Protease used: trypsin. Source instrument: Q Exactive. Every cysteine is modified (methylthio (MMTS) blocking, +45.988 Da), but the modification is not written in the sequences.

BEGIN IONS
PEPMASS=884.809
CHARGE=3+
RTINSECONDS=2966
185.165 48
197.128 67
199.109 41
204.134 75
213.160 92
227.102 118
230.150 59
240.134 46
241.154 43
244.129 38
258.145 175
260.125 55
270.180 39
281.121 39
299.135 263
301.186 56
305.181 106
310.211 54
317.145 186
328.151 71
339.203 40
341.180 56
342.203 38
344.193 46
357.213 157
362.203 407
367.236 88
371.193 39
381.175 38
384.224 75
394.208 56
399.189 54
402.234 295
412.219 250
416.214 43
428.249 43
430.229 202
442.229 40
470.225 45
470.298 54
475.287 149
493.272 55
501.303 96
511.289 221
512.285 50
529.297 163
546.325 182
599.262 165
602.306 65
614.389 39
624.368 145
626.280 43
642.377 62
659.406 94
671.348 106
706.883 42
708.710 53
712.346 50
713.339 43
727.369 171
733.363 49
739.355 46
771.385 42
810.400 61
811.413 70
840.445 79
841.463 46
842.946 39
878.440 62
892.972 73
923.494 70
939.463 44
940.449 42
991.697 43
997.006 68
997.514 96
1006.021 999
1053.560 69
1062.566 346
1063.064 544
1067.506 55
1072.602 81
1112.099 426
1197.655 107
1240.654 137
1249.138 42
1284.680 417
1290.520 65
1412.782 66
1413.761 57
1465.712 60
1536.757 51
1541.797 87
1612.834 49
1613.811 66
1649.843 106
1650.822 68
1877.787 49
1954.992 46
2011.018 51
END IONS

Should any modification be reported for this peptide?
No, there is none to report.

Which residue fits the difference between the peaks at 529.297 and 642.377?
It works out to 113.080, which fits leucine or isoleucine (L/I) (residue mass 113.084).

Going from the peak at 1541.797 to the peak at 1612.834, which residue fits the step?
The match is alanine (A): gap 71.037, residue mass 71.037.

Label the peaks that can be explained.
185.165  internal-IV-CO
199.109  internal-PE-CO
204.134  y2
213.160  internal-IV
227.102  internal-PE
230.150  internal-EK-CO
240.134  internal-EK-H2O
244.129  internal-TAA
258.145  internal-EK
260.125  b3
270.180  internal-GIV
299.135  b4-H2O
305.181  y3
310.211  internal-VLP
317.145  b4
328.151  internal-PET
341.180  internal-KPD
342.203  internal-EVL
344.193  y4-H2O
357.213  internal-SGIV
362.203  y4
399.189  internal-PETA
402.234  a5
412.219  b5-H2O
430.229  b5
470.225  internal-EKPD
475.287  y5
501.303  a6
511.289  b6-H2O
529.297  b6
546.325  y6
599.262  internal-PETAAE
614.389  a7
624.368  b7-H2O
626.280  internal-PDQGEV
642.377  b7
659.406  y7
706.883  y14^2
892.972  y18^2
939.463  b19-NH3^2
997.006  y20-H2O^2
997.514  b20^2
1006.021  y20^2
1053.560  y21-H2O^2
1062.566  y21^2
1063.064  y21^2 iso1
1072.602  y11
1112.099  y22^2
1240.654  b13
1284.680  y13
1412.782  y14
1541.797  y15
1612.834  y16
2011.018  y20

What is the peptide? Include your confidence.
  TASGIVLPETAAEKPDQGEVLAIGTGK, probability 99%

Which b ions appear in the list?
b3, b4, b5, b6, b7, b13 and b20.